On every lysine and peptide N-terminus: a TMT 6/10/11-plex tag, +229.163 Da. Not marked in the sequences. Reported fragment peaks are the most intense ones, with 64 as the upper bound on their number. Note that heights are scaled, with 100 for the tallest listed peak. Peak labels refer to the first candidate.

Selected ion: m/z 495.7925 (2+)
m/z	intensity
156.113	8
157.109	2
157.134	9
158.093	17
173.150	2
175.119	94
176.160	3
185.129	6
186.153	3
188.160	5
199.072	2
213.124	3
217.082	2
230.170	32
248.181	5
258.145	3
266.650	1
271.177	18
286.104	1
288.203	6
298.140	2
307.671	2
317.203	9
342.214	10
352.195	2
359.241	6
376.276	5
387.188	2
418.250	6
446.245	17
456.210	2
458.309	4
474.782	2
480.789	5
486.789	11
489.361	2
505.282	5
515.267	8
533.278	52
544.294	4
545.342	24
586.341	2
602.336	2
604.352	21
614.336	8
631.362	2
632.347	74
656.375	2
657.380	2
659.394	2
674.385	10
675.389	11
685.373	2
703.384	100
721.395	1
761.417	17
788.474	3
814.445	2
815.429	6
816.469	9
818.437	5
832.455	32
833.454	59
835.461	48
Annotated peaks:
703.384 → b5
175.119 → y1
632.347 → b4
533.278 → b3
230.170 → cleaved tag
545.342 → y5
604.352 → a4
271.177 → y2-NH3
446.245 → b2
158.093 → y1-NH3
486.789 → precursor-H2O(2+)
675.389 → a5
342.214 → y3-NH3
674.385 → y6
816.469 → b6
317.203 → b1
157.134 → AI-CO internal
515.267 → b3-H2O
614.336 → b4-H2O
288.203 → y2
359.241 → y3
418.250 → a2
185.129 → AI internal
505.282 → a3
458.309 → y4
258.145 → SVA internal
788.474 → a6
685.373 → b5-H2O
157.109 → y1-H2O
387.188 → ESVA internal
199.072 → ES-H2O internal
217.082 → ES internal
656.375 → y6-H2O
Candidate: SESVAIR - very high
PTMs: only the fixed ones
Chemical formula: C39[13C]4H76N11[15N]O14
Theoretical neutral mass: 989.5708 Da
Mass error: -0.4 ppm
Matched intensity: 71%
Backbone bonds with an ion: 6 of 6
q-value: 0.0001
Taxon: Drosophila melanogaster
Neutral mass: 989.570 Da
Stretches of unproven order: none

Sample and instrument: Organism(s): Drosophila melanogaster. The digestion used trypsin. Measured on Orbitrap Fusion (HCD).